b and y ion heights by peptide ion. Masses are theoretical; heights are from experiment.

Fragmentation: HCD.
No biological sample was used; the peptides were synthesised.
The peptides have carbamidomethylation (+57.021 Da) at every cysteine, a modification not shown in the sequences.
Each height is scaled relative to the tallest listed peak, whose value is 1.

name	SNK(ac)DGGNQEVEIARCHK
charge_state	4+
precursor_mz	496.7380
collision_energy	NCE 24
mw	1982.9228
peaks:
(147.113;0.050) <y1+>,
(202.082;0.070) <b2+>,
(272.622;0.030) <b5++>,
(358.154;0.200) <b7++>,
(372.188;0.130) <b3+>,
(392.716;0.090) <y6++>,
(422.183;0.080) <b8++>,
(457.237;0.680) <y7++>,
(461.898;0.060) <y11+++>,
(486.704;0.030) <b9++>,
(487.215;0.160) <b4+>,
(506.771;1.000) <y8++>,
(544.236;0.070) <b5+>,
(571.293;0.830) <y9++>,
(594.957;0.040) <y15+++>,
(601.258;0.120) <b6+>,
(635.322;0.290) <y10++>,
(715.301;0.080) <b7+>

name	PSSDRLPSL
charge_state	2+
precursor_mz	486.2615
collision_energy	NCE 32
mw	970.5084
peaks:
(132.102;0.070) <y1+>,
(185.092;0.120) <b2+>,
(219.134;0.020) <y2+>,
(272.124;0.020) <b3+>,
(316.187;0.100) <y3+>,
(328.672;0.050) <b6++>,
(377.198;0.030) <b7++>,
(420.714;0.050) <b8++>,
(429.271;0.010) <y4+>,
(543.252;0.070) <b5+>,
(585.372;0.070) <y5+>,
(656.336;0.110) <b6+>,
(700.399;0.050) <y6+>,
(787.431;0.440) <y7+>,
(840.421;0.030) <b8+>,
(874.463;1.000) <y8+>

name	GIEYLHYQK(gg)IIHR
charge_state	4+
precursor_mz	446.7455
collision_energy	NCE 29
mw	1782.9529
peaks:
(156.593;0.090) <y2++>,
(171.113;0.310) <b2+>,
(175.119;0.400) <y1+>,
(213.135;0.070) <y3++>,
(269.677;0.030) <y4++>,
(300.155;0.060) <b3+>,
(312.178;0.530) <y2+>,
(390.746;0.110) <y5++>,
(403.560;0.240) <y8+++>,
(425.262;1.000) <y3+>,
(441.254;0.180) <y9+++>,
(454.775;0.050) <y6++>,
(495.609;0.160) <y10+++>,
(536.307;0.350) <y7++>,
(538.346;0.620) <y4+>,
(538.623;0.170) <y11+++>,
(576.318;0.120) <y12+++>,
(604.836;0.740) <y8++>,
(661.378;0.420) <y9++>,
(742.910;0.120) <y10++>,
(780.484;0.210) <y5+>,
(908.542;0.130) <y6+>,
(1071.606;0.160) <y7+>

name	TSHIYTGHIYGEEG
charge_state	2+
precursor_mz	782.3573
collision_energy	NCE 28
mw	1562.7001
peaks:
(205.082;0.150) <y2+>,
(326.146;1.000) <b3+>,
(391.146;0.100) <y4+>,
(439.230;0.520) <b4+>,
(449.214;0.540) <b8++>,
(505.756;0.440) <b9++>,
(554.209;0.320) <y5+>,
(587.288;0.220) <b10++>,
(602.293;0.180) <b5+>,
(615.799;0.190) <b11++>,
(667.293;0.140) <y6+>,
(680.320;0.610) <b12++>,
(688.318;0.530) <y12++>,
(744.841;0.410) <b13++>,
(760.362;0.130) <b7+>,
(804.352;0.070) <y7+>,
(861.374;0.140) <y8+>,
(897.421;0.420) <b8+>,
(1010.505;0.340) <b9+>,
(1125.485;0.640) <y10+>,
(1173.569;0.130) <b10+>,
(1230.590;0.070) <b11+>,
(1238.569;0.280) <y11+>,
(1359.633;0.070) <b12+>

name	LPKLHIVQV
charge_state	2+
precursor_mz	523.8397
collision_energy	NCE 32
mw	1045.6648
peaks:
(118.086;0.276) <y1+>,
(211.144;0.224) <b2+>,
(246.145;0.724) <y2+>,
(295.195;0.250) <b5++>,
(339.239;0.184) <b3+>,
(351.737;0.290) <b6++>,
(401.271;0.237) <b7++>,
(452.323;0.132) <b4+>,
(458.297;0.184) <y4+>,
(465.300;0.513) <b8++>,
(467.298;0.921) <y8++>,
(589.382;0.974) <b5+>,
(595.356;0.132) <y5+>,
(702.466;0.710) <b6+>,
(708.440;0.132) <y6+>,
(801.535;1.000) <b7+>,
(836.535;0.434) <y7+>,
(929.593;0.145) <b8+>,
(933.588;0.540) <y8+>

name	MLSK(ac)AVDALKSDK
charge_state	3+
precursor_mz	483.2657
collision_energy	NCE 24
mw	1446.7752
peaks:
(147.113;0.020) <y1+>,
(245.132;0.130) <b2+>,
(331.198;0.030) <y6++>,
(332.164;0.010) <b3+>,
(349.172;0.020) <y3+>,
(388.711;0.020) <y7++>,
(438.245;0.020) <y8++>,
(473.764;0.070) <y9++>,
(477.267;0.180) <y4+>,
(558.817;0.090) <y10++>,
(573.307;0.010) <b5+>,
(590.351;0.020) <y5+>,
(593.829;0.010) <b11++>,
(602.333;1.000) <y11++>,
(658.875;0.340) <y12++>,
(661.388;0.030) <y6+>,
(776.415;0.070) <y7+>,
(875.483;0.040) <y8+>,
(946.520;0.090) <y9+>

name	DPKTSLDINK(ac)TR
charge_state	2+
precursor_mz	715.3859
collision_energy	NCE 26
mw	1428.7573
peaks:
(341.182;0.020) <b3+>,
(560.315;0.020) <y4+>,
(609.346;0.110) <y10++>,
(642.346;0.020) <b6+>,
(657.872;1.000) <y11++>,
(673.399;0.030) <y5+>,
(788.426;0.040) <y6+>,
(901.510;0.020) <y7+>,
(988.542;0.070) <y8+>,
(1089.590;0.130) <y9+>

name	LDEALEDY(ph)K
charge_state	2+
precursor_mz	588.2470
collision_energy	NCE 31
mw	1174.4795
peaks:
(147.113;0.070) <y1+>,
(229.118;1.000) <b2+>,
(358.161;0.390) <b3+>,
(374.152;0.070) <y5++>,
(390.142;0.700) <y2+>,
(429.198;0.290) <b4+>,
(474.192;0.020) <y7++>,
(505.169;0.620) <y3+>,
(542.282;0.020) <b5+>,
(634.212;0.630) <y4+>,
(747.296;0.950) <y5+>,
(818.333;0.760) <y6+>,
(947.376;0.440) <y7+>,
(1062.403;0.640) <y8+>

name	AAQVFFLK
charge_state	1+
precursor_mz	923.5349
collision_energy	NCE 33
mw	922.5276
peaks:
(143.081;0.100) <b2+>,
(147.113;0.150) <y1+>,
(260.197;0.240) <y2+>,
(271.140;1.000) <b3+>,
(370.208;0.700) <b4+>,
(407.265;0.480) <y3+>,
(517.277;0.480) <b5+>,
(554.334;0.660) <y4+>,
(653.402;0.200) <y5+>,
(664.345;0.290) <b6+>,
(777.429;0.070) <b7+>,
(781.461;0.070) <y6+>,
(852.498;0.020) <y7+>

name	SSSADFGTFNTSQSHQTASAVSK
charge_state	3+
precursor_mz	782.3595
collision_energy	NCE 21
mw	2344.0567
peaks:
(175.071;0.102) <b2+>,
(234.145;0.041) <y2+>,
(262.103;0.061) <b3+>,
(333.140;0.082) <b4+>,
(448.167;0.204) <b5+>,
(595.236;0.143) <b6+>,
(615.807;0.041) <y12++>,
(652.257;0.041) <b7+>,
(666.331;0.061) <y13++>,
(723.353;0.163) <y14++>,
(796.887;0.286) <y15++>,
(847.411;0.224) <y16++>,
(875.921;1.000) <y17++>,
(949.456;0.490) <y18++>,
(1006.969;0.428) <y19++>,
(1042.488;0.143) <y20++>,
(1086.004;0.143) <y21++>

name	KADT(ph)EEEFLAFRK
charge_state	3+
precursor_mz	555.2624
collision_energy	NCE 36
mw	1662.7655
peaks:
(147.113;0.030) <y1+>,
(200.139;0.020) <b2+>,
(261.163;0.080) <y4++>,
(303.214;0.040) <y2+>,
(315.166;0.070) <b3+>,
(317.705;0.050) <y5++>,
(391.240;0.030) <y6++>,
(450.282;0.250) <y3+>,
(455.761;0.010) <y7++>,
(496.180;0.010) <b4+>,
(521.319;1.000) <y4+>,
(584.803;0.010) <y9++>,
(625.223;0.040) <b5+>,
(634.404;0.580) <y5+>,
(754.266;0.140) <b6+>,
(781.472;0.250) <y6+>,
(883.308;0.220) <b7+>,
(910.515;0.070) <y7+>,
(1030.376;0.080) <b8+>,
(1039.557;0.040) <y8+>

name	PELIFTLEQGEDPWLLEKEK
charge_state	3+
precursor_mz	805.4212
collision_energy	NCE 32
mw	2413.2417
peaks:
(147.113;0.080) <y1+>,
(227.103;1.000) <b2+>,
(276.155;0.110) <y2+>,
(340.187;1.000) <b3+>,
(404.250;0.240) <y3+>,
(453.271;0.340) <b4+>,
(521.800;0.460) <y8++>,
(533.293;0.280) <y4+>,
(579.314;0.070) <y9++>,
(600.339;0.150) <b5+>,
(643.835;0.020) <y10++>,
(646.377;0.380) <y5+>,
(672.346;0.030) <y11++>,
(701.387;0.220) <b6+>,
(736.375;0.070) <y12++>,
(759.461;0.330) <y6+>,
(800.896;0.090) <y13++>,
(814.471;0.080) <b7+>,
(857.438;0.070) <y14++>,
(907.962;0.110) <y15++>,
(943.513;0.070) <b8+>,
(945.540;0.150) <y7+>,
(981.496;0.200) <y16++>,
(1038.038;0.070) <y17++>,
(1042.593;0.850) <y8+>,
(1071.572;0.020) <b9+>,
(1094.580;0.080) <y18++>,
(1157.620;0.190) <y9+>,
(1159.102;0.050) <y19++>,
(1257.636;0.020) <b11+>,
(1286.663;0.080) <y10+>,
(1343.684;0.290) <y11+>,
(1372.663;0.060) <b12+>,
(1471.743;0.070) <y12+>,
(1600.785;0.080) <y13+>,
(1814.917;0.020) <y15+>

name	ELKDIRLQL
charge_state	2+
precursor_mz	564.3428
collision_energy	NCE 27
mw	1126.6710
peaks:
(132.102;0.090) <y1+>,
(243.134;0.140) <b2+>,
(260.160;0.060) <y2+>,
(434.766;0.240) <b7++>,
(443.279;1.000) <y7++>,
(486.256;0.110) <b4+>,
(498.795;0.350) <b8++>,
(499.821;0.350) <y8++>,
(529.346;0.270) <y4+>,
(642.430;0.490) <y5+>,
(757.457;0.970) <y6+>,
(868.525;0.090) <b7+>,
(885.552;0.470) <y7+>